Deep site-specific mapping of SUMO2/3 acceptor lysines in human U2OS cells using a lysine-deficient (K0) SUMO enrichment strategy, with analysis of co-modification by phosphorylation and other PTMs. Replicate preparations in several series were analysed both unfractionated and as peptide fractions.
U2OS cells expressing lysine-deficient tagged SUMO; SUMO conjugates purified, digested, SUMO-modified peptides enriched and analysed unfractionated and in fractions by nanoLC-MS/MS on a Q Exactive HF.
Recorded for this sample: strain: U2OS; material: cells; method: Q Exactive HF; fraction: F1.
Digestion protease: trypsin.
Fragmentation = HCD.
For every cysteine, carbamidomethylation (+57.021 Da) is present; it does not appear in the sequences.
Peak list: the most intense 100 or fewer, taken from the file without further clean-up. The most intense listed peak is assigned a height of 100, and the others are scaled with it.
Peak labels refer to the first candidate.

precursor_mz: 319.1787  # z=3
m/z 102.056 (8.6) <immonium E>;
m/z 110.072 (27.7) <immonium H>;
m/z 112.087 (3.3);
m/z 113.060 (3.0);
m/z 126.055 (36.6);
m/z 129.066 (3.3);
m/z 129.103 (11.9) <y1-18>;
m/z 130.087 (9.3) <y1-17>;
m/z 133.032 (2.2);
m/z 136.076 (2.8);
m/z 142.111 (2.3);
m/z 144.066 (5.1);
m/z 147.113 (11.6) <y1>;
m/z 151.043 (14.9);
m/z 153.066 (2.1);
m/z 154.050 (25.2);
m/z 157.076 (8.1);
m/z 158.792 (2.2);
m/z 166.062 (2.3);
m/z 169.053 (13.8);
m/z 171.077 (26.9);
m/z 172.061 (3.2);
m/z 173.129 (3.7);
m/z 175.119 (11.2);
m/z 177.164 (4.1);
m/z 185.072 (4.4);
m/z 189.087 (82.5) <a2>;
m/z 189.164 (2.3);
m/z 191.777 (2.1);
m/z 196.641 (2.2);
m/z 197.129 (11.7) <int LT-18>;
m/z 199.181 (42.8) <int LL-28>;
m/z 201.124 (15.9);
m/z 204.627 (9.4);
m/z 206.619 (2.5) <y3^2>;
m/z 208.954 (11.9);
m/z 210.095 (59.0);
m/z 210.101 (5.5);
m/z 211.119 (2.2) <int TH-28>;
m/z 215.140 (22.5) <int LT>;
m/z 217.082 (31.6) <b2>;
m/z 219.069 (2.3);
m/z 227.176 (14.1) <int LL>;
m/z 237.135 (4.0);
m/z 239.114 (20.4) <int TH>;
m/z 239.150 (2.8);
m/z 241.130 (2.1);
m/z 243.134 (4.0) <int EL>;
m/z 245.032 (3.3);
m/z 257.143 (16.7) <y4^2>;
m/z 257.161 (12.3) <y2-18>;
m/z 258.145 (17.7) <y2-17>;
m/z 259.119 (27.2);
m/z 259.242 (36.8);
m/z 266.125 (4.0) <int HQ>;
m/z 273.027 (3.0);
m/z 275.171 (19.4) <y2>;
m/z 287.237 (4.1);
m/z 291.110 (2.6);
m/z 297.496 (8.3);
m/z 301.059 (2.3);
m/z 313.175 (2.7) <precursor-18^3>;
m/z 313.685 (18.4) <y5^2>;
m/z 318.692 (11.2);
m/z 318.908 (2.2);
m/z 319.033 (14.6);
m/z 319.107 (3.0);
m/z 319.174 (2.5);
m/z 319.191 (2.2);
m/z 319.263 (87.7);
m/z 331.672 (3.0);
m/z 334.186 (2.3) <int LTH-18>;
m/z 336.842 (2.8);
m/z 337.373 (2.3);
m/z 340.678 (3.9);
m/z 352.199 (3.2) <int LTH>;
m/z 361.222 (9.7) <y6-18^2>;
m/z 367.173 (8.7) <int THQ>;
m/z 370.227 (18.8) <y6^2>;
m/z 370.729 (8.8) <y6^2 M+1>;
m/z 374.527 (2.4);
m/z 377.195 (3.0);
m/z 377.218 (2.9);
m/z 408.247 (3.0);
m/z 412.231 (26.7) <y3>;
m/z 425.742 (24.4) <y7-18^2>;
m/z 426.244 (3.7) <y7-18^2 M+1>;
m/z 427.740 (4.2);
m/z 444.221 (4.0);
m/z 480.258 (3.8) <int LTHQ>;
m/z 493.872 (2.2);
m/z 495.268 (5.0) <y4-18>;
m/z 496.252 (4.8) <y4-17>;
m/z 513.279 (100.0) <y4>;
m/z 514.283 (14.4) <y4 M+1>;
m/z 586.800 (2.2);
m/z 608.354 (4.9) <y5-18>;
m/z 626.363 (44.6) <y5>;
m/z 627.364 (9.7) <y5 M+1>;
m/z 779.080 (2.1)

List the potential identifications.
SELLTHQK (0.99)

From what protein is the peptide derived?
Zinc finger protein 175 (ZNF175, Q9Y473), residues 348 to 355.

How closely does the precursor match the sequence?
Calc. m/z 319.1784, error +0.9 ppm.

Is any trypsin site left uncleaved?
It has none.

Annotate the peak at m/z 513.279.
m/z 513.279, ion y4, the last 4 residues (THQK), charge 1+.